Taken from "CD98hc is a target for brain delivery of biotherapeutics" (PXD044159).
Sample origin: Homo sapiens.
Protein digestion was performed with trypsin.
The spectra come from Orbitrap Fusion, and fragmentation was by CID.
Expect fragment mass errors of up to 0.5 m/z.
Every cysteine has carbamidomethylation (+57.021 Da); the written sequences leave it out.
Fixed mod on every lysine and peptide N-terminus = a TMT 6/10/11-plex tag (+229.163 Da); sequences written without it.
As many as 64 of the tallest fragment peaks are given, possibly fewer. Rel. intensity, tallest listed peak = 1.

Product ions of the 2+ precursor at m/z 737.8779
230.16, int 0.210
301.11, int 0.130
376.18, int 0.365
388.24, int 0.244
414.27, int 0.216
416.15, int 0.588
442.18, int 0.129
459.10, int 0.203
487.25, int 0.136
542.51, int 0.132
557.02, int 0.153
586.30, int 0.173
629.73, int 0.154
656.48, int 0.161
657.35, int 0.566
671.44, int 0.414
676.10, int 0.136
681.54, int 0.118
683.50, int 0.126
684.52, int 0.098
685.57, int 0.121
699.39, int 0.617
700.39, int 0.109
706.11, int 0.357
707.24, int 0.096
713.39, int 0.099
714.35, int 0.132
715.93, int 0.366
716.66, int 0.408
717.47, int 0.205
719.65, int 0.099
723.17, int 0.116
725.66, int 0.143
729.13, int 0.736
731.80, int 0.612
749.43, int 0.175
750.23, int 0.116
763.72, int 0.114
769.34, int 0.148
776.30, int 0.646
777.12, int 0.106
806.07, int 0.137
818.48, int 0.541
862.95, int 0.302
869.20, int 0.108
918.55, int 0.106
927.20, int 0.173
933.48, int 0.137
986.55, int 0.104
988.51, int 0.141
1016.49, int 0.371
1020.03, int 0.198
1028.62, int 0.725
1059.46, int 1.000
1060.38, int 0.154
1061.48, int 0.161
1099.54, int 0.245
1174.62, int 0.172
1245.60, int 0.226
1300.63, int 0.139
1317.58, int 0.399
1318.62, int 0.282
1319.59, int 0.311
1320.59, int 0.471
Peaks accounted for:
388.24,a_2
416.15,b_2
442.18,y_4-NH3
459.10,y_4
586.30,b_4
699.39,b_5
700.39,b_5 isotope
729.13,prec-H2O++
776.30,y_7
777.12,y_7 isotope
988.51,a_8
1016.49,b_8
1059.46,y_10
1060.38,y_10 isotope
1300.63,b_11
Peptide candidates: {"GEP[Oxidation]GIP[Oxidation]GFP[Oxidation]GNR": 0.70}
Measured neutral mass: 1473.741 Da